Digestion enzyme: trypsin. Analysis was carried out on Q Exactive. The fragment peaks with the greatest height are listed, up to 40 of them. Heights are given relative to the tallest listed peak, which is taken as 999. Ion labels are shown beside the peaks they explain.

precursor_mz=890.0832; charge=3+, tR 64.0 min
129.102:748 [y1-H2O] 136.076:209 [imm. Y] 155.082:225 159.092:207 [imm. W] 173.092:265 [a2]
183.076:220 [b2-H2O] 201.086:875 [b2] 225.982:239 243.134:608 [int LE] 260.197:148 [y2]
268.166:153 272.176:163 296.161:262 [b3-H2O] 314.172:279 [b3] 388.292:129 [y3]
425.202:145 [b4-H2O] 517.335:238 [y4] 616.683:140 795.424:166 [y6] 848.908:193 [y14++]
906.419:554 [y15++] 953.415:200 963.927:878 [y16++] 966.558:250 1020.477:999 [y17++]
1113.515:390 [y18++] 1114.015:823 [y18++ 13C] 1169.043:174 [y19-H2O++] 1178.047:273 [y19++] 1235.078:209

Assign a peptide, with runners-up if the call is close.
EALEWLDDNQSAEKEDYDEKLK - 0.99

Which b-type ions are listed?
b2 and b3.